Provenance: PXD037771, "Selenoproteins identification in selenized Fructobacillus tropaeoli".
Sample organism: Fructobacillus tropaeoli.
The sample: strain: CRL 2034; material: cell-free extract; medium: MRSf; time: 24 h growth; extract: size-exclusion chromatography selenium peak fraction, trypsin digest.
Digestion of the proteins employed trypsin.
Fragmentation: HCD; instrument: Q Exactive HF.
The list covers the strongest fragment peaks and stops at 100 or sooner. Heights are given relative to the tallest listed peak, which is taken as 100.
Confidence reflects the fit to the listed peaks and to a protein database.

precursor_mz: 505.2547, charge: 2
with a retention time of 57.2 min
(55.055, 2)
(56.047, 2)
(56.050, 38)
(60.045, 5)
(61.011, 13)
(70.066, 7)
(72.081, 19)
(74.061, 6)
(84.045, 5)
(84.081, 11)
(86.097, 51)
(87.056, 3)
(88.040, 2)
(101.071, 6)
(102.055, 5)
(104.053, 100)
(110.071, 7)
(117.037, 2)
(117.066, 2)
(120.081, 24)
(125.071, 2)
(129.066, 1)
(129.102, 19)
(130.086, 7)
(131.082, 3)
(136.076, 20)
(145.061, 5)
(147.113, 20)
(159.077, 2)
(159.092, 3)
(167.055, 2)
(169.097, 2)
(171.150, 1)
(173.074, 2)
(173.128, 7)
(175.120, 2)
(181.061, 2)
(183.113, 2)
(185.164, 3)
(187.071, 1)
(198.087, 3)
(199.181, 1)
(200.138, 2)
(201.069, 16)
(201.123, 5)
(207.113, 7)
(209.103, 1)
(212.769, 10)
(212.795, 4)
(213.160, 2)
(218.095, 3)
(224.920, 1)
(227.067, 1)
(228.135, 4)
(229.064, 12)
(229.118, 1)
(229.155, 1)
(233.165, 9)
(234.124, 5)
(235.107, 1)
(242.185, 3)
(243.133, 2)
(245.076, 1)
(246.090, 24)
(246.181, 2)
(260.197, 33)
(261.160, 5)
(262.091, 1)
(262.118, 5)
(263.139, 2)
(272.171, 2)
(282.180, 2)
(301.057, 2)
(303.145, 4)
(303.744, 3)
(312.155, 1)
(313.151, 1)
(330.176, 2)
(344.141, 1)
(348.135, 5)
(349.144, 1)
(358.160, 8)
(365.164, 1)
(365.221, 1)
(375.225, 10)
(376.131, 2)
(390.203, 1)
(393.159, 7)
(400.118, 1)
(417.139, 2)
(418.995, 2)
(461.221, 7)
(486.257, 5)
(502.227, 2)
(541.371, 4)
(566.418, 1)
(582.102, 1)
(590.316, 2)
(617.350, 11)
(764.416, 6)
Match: MNFIEDLK (very strong, 99%)
Molecular formula: C45H72N10O14S
Backbone bonds with an ion: 5 of 7
Source protein: Tyrosine--tRNA ligase (tyrS, A0A3F3HG44)
Neutral mass: 1008.495 Da
Annotated peaks: 104.053 (immonium M), 86.097 (immonium L/I), 260.197 (y2), 246.090 (b2), 120.081 (immonium F), 147.113 (y1), 129.102 (y1-H2O), 229.064 (b2-NH3), 617.350 (y5), 84.081 (immonium K-NH3), 375.225 (y3), 233.165 (internal FI-CO), 358.160 (internal IED), 393.159 (b3), 130.086 (y1-NH3), 764.416 (y6), 486.257 (y4-H2O), 261.160 (internal FI), 262.118 (internal NF), 102.055 (immonium E), 234.124 (internal NF-CO), 84.045 (immonium E-H2O), 201.123 (internal DL-CO), 87.056 (immonium N), 242.185 (y2-H2O), 218.095 (a2), 376.131 (b3-NH3), 243.133 (internal IE), 88.040 (immonium D), 245.076 (internal ED), 227.067 (internal ED-H2O), 390.203 (internal FIE), 229.118 (internal DL), 365.164 (a3)